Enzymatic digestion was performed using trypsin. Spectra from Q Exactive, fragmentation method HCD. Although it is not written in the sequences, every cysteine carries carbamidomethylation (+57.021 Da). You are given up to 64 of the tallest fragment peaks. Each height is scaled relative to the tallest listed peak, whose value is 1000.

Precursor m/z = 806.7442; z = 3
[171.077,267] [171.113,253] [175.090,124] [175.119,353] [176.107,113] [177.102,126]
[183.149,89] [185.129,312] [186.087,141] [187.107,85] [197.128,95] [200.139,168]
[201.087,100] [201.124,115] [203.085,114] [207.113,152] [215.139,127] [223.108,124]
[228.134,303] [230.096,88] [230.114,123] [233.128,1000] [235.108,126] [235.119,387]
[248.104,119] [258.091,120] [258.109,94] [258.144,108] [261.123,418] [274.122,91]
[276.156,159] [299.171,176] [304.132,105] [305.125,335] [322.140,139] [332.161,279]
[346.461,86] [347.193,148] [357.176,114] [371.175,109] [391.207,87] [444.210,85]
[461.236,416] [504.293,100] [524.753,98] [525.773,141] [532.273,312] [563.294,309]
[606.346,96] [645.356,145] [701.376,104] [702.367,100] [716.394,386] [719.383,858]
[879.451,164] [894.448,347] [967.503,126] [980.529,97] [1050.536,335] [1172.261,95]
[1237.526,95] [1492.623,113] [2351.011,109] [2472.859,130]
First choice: (+43.01)-LPHLTNPYAVAMTSYALANAEK
Conf.: highly likely
Formula: C108H168N28O33S
Precursor error: +2.4 ppm
Explained intensity: 37%
Bond coverage: 11 of 21
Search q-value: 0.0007
Measured neutral mass: 2417.211 Da
Fragment matches: 719.383 -> b6; 461.236 -> y4; 716.394 -> y7; 1050.536 -> b9; 532.273 -> y5; 563.294 -> internal PHLTN; 332.161 -> internal PYA; 299.171 -> internal LAN; 879.451 -> y8; 276.156 -> y2; 347.193 -> y3; 645.356 -> y6; 525.773 -> b9++; 322.140 -> internal SYA; 258.144 -> y2-H2O; 304.132 -> internal AMT; 701.376 -> b6-H2O; 504.293 -> b4; 391.207 -> b3; 444.210 -> y4-NH3